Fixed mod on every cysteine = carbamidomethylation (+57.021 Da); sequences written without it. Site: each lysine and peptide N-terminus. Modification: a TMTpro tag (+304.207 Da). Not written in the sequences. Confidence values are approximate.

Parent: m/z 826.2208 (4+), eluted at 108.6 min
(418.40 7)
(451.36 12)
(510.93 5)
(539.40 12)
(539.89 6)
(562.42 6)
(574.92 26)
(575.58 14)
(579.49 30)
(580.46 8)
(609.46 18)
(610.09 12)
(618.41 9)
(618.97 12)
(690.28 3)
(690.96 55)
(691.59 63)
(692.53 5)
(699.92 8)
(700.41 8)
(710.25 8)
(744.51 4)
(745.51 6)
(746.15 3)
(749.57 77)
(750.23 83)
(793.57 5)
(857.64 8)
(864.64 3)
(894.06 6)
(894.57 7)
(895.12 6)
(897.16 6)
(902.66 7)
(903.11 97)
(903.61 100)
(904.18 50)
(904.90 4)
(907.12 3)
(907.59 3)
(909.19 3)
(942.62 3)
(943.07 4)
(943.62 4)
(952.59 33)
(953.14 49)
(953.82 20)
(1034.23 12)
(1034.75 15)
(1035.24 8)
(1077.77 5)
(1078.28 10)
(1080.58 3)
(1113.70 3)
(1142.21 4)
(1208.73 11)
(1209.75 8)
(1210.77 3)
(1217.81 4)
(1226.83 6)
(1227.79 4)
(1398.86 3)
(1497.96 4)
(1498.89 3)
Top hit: IPTAGIYGASYVPFAAPATATIATLQK, 99%
Precursor error: -2.4 ppm; Protein: RNA-binding protein 47 (RBM47, A0AV96); Protein positions: 531-557; Species: Homo sapiens
Peak annotations:
b(1): 418.40
y(1): 451.36
b(8) 2+: 539.40
y(2)-NH3: 562.42
b(9) 2+: 574.92
y(8) 2+: 575.58
y(2): 579.49
y(2) isotope: 580.46
b(10) 2+: 618.41
b(11) 2+: 699.92
y(11) 2+: 710.25
b(5): 744.51
y(12) 2+: 745.51
b(12) 2+: 749.57
y(4): 793.57
b(6): 857.64
y(5): 864.64
y(15) 2+: 903.11
b(15) 2+: 907.12
b(16) 2+: 942.62
y(16) 2+: 952.59
y(17) 2+: 1034.23
b(10)-H2O: 1217.81
b(11): 1398.86
b(12): 1497.96
b(12) isotope: 1498.89

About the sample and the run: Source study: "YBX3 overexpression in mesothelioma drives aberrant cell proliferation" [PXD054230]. Origin (species): Homo sapiens. Sample details: material: cultured cells; extract: OOPS interface (RNA-bound proteins); mixed conditions: mesothelioma patient-derived cell lines 7T, 8T, 13T and healthy primary control cells. Proteolytic enzyme: trypsin. Instrument: Orbitrap Fusion Lumos (fragmentation by CID). Fragments were measured at unit resolution, so match them within 0.5 m/z.